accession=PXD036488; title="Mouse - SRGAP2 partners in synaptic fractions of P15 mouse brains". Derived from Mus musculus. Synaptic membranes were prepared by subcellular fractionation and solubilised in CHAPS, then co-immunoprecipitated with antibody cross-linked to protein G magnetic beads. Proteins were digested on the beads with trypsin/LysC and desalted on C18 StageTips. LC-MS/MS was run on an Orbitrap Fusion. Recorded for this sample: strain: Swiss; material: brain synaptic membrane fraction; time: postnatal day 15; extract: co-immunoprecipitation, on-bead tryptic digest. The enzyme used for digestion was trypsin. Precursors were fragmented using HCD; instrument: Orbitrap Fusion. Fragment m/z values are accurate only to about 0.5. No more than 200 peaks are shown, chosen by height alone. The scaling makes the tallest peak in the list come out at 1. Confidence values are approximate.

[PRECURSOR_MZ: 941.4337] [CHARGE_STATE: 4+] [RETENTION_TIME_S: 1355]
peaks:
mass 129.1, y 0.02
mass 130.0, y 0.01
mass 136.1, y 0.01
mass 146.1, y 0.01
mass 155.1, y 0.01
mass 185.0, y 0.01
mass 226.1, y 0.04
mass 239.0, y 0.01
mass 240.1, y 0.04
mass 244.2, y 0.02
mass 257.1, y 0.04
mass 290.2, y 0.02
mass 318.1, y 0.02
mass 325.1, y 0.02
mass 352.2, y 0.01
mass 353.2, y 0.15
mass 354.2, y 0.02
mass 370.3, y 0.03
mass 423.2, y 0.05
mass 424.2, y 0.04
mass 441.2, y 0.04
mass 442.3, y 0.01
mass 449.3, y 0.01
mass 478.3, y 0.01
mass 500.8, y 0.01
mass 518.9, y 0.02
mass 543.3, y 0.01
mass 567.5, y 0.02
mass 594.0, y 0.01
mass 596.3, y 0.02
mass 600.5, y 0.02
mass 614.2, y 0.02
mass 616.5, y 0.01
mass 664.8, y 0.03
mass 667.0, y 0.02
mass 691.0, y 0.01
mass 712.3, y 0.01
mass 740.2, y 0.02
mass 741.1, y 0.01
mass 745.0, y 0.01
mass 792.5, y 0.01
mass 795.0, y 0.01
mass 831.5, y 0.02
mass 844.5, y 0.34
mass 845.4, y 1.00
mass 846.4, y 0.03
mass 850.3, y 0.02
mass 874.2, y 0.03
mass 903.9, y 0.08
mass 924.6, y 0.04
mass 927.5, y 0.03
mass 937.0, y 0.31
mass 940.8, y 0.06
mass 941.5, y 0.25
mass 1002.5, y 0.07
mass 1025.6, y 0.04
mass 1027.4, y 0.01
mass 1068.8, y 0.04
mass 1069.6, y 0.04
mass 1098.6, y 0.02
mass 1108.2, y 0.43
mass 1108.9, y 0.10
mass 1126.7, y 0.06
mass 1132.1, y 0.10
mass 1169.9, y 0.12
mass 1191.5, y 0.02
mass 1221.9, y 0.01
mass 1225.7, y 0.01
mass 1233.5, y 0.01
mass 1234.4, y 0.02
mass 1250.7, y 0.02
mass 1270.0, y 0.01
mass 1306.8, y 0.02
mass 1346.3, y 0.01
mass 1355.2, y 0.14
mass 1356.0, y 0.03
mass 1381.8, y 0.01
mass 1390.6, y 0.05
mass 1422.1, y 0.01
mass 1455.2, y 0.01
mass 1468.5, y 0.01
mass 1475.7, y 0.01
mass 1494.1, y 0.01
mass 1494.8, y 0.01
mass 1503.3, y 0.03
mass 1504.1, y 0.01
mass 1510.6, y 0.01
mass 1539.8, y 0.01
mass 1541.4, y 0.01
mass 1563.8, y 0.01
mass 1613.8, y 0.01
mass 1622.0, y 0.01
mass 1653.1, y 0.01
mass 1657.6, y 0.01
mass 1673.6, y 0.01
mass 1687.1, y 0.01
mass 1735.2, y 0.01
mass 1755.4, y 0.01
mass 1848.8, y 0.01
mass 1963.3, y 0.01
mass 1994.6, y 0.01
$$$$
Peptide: QQLAPGYPKAPGSSEDSSDTSSEDEEDAKRPQMPK, probability 0.99
Modified residues: none; Elemental formula: C155H244N44O63S; Mass error: +2.5 ppm; Share of listed intensity explained: 44%; Backbone bonds with an ion: 14 of 34; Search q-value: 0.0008; Protein match: Treacle protein domain-containing protein (Tcof1, Q3TAB2); Protein positions: 348-382; Species: Mus musculus; Order taken from the database: P5-Y7, P8-K9, G12-S13, S14-E15, S18-D19, S21-D24, E25-K35
Explained peaks:
y11++: 664.8
y15++: 874.2
y16++: 924.6
y18++: 1025.6
y19++: 1068.8
y20++: 1126.7
y22++: 1234.4
y24++: 1306.8
y25++: 1355.2
y25+++: 903.9
y26++: 1390.6
y26+++: 927.5
y28++: 1503.3
y28+++: 1002.5
y31+++: 1108.2
y32+++: 1132.1
y33+++: 1169.9
b2+: 257.1
b3+: 370.3
b4+: 441.2
y2-H2O+: 226.1
b2-NH3+: 240.1
b3-NH3+: 353.2
b4-H2O+: 423.2
p-H2O++++: 937.0
b3-NH3+ isotope: 354.2
b4+ isotope: 442.3